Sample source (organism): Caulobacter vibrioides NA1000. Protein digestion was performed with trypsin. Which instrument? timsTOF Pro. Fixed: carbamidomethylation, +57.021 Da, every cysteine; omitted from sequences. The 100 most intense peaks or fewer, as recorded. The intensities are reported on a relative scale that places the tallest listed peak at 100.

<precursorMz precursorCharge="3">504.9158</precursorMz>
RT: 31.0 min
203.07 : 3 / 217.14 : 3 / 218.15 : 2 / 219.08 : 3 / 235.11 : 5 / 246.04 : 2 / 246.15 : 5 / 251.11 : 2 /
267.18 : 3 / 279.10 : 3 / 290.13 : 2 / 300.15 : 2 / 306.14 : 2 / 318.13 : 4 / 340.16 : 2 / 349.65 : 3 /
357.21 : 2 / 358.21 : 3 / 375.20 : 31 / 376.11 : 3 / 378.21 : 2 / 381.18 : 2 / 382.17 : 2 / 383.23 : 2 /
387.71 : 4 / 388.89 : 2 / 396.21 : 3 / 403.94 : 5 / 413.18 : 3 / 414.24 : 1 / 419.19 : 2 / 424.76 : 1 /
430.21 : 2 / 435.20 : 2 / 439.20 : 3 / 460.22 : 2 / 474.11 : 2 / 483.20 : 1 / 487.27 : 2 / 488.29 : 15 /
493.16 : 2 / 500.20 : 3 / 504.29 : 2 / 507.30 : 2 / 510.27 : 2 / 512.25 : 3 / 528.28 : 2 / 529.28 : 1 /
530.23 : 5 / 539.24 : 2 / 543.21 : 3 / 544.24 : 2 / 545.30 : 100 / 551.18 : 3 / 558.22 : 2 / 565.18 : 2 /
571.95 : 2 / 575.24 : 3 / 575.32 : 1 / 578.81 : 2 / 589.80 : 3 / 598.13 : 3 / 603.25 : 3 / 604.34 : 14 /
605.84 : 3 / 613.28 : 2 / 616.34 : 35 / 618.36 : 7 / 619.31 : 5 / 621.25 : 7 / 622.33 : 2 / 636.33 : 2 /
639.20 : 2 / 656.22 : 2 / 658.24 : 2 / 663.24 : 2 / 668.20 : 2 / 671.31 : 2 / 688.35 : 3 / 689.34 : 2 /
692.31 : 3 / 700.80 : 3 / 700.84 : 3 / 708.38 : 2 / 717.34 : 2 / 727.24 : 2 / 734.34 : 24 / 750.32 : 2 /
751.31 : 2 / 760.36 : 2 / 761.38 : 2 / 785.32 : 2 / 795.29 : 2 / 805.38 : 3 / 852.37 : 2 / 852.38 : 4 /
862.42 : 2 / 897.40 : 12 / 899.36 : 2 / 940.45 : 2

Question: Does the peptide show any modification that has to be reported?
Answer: No, none.

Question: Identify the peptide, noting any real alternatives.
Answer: LKDFDDYAGLEAR, 0.99

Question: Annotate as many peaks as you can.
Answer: [(246.15, "y2"), (375.20, "y3"), (488.29, "y4"), (545.30, "y5"), (616.34, "y6"), (357.21, "b3"), (619.31, "b5"), (734.34, "b6"), (897.40, "b7"), (528.28, "y5-17"), (439.20, "y8-17^2"), (235.11, "YA internal"), (279.10, "DY internal"), (300.15, "GLE internal"), (493.16, "DFDD internal"), (529.28, "y5-17 M+1")]

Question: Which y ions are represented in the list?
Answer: y2, y3, y4, y5 and y6.

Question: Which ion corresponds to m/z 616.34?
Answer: Peak m/z 616.34 -> y6: the last 6 residues (AGLEAR), charge 1+.

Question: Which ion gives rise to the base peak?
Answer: m/z: 545.30 | Ion: y5 | Description: the last 5 residues (GLEAR), charge 1+